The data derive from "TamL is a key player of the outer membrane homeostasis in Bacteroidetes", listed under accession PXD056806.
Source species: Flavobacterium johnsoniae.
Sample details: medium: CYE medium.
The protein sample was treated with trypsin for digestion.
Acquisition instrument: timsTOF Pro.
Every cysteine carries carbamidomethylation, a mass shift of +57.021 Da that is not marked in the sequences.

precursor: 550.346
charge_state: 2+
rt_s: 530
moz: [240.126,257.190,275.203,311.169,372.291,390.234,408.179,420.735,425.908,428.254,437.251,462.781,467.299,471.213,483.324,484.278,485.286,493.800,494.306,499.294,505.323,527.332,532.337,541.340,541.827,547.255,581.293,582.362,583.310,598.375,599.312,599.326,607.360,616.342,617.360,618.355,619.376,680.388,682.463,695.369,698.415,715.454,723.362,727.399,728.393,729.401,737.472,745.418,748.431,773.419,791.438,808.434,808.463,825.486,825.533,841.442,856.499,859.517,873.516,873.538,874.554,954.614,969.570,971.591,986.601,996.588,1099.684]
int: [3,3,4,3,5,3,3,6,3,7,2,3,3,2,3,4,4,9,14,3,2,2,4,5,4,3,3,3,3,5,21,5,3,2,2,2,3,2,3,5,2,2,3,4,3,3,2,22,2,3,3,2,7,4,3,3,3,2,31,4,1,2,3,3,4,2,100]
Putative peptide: LLKQNLDKK - 99%
Molecular formula: C49H90N14O14
Monoisotopic mass: 1098.6761 Da
Cleavages seen: 6 of 8
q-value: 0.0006
Neutral mass: 1098.677 Da
Order not shown by the fragments: N5-L6
Peaks accounted for: 275.203: y_2, 390.234: y_3, 428.254: y_7-H2O^2+, 483.324: b_4, 485.286: y_8-NH3^2+, 493.800: y_8^2+, 541.340: parent-H2O^2+, 541.827: parent-NH3^2+, 617.360: y_5, 727.399: y_6-H2O, 728.393: y_6-NH3, 745.418: y_6, 808.463: b_7-NH3, 825.486: b_7, 856.499: y_7-NH3, 873.516: y_7, 969.570: y_8-NH3, 986.601: y_8, 1099.684: parent